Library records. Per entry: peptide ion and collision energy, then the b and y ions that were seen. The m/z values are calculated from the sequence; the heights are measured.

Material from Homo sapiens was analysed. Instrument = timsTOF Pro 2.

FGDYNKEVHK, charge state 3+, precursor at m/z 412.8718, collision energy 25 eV
```text
Mz=953.4363 int=7 annotation=b(8)+
Mz=917.4839 int=44 annotation=y(7)+
Mz=854.3679 int=34 annotation=b(7)+
Mz=754.4206 int=82 annotation=y(6)+
Mz=725.3253 int=41 annotation=b(6)+
Mz=640.3777 int=43 annotation=y(5)+
Mz=545.2698 int=98 annotation=y(9)++
Mz=516.7591 int=88 annotation=y(8)++
Mz=512.2827 int=40 annotation=y(4)+
Mz=483.1874 int=80 annotation=b(4)+
Mz=459.2456 int=100 annotation=y(7)++
Mz=383.2401 int=48 annotation=y(3)+
Mz=377.7140 int=96 annotation=y(6)++
Mz=363.1663 int=7 annotation=b(6)++
Mz=284.1717 int=59 annotation=y(2)+
```

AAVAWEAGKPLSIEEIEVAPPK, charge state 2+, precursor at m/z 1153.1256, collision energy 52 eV
```text
Mz=1421.7886 int=37 annotation=y(13)+
Mz=1011.5357 int=56 annotation=y(9)+
Mz=884.4625 int=63 annotation=b(9)+
Mz=756.3675 int=56 annotation=b(8)+
Mz=753.4505 int=75 annotation=y(7)+
Mz=699.3461 int=100 annotation=b(7)+
Mz=640.3665 int=56 annotation=y(6)+
Mz=628.3090 int=62 annotation=b(6)+
Mz=511.3239 int=66 annotation=y(5)+
Mz=499.2664 int=91 annotation=b(5)+
Mz=412.2554 int=17 annotation=y(4)+
Mz=341.2183 int=64 annotation=y(3)+
```

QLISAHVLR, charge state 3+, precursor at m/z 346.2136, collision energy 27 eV
```text
Mz=795.4835 int=10 annotation=y(7)+
Mz=682.3995 int=64 annotation=y(6)+
Mz=595.3674 int=28 annotation=y(5)+
Mz=524.3303 int=34 annotation=y(4)+
Mz=387.2714 int=100 annotation=y(3)+
Mz=341.7034 int=30 annotation=y(6)++
Mz=298.1874 int=22 annotation=y(5)++
Mz=288.2030 int=14 annotation=y(2)+
Mz=262.6688 int=37 annotation=y(4)++
```